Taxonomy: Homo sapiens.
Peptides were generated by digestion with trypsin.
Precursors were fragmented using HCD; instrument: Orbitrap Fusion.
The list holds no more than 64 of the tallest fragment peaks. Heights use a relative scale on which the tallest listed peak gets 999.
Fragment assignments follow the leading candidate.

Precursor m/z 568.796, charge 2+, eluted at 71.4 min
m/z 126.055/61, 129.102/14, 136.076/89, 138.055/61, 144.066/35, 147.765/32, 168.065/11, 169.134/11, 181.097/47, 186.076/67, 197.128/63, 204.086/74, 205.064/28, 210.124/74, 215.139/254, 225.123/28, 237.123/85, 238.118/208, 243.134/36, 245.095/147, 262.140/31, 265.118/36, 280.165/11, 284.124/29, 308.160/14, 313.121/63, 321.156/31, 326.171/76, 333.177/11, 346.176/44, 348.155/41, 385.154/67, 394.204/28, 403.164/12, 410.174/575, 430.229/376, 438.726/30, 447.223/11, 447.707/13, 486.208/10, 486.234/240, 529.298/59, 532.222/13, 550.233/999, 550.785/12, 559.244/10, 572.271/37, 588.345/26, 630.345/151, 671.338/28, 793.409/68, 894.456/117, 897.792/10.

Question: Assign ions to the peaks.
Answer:
y1-H2O+ 129.102
imm Y 136.076
a2+ 215.139
b2-H2O+ 225.123
b2+ 243.134
y2+ 262.140
int PAD 284.124
b3-H2O+ 326.171
y3+ 333.177
y4+ 430.229
y8-H2O++ 438.726
y5+ 529.298
y6+ 630.345
y7+ 793.409
y8+ 894.456

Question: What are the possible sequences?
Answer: EITYTVPADK - confident